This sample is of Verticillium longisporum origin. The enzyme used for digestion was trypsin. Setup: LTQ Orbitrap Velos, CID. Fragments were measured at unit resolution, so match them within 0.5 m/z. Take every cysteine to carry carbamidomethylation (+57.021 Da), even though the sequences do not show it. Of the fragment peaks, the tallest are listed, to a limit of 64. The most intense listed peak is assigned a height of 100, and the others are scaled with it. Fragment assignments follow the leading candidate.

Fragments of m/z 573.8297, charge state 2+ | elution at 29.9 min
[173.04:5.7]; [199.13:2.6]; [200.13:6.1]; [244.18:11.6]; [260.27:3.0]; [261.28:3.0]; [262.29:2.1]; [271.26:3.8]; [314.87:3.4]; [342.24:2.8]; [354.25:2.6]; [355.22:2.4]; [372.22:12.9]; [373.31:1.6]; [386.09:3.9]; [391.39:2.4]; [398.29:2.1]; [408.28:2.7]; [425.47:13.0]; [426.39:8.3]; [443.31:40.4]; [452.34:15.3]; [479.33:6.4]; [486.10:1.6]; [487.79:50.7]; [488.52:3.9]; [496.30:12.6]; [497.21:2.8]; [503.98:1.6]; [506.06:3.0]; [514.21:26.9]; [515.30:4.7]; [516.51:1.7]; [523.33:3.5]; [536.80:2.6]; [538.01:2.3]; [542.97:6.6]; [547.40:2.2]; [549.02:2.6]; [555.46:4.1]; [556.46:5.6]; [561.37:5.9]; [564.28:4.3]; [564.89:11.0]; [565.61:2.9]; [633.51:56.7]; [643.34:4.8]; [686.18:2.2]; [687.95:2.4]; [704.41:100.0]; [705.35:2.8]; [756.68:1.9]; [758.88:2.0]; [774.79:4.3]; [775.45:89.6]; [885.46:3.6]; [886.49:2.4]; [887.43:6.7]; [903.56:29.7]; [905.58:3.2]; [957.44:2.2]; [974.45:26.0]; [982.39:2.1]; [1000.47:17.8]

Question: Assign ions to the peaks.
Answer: 704.41 y6, 775.45 y7, 633.51 y5, 487.79 y9²⁺, 443.31 b5, 903.56 y8, 514.21 b6, 974.45 y9, 1000.47 b10, 452.34 y8²⁺, 372.22 b4, 496.30 b6-H2O, 244.18 b3, 564.89 p-H2O²⁺, 887.43 b9, 173.04 b2, 515.30 b6+i, 260.27 y2, 705.35 y6+i, 354.25 b4-H2O, 957.44 y9-NH3

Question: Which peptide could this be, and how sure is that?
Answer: TAAQAAPYLIK
Confidence: high

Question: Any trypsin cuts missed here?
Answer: None were missed.

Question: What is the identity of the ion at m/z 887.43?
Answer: The signal at m/z 887.43 corresponds to b9, namely the first 9 residues (TAAQAAPYL), charge 1+.

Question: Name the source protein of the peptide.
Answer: Uncharacterized protein (HYQ45_009908, A0A8I2ZJU0), residues 60 to 70 (not unique: other genes encoding it, 2).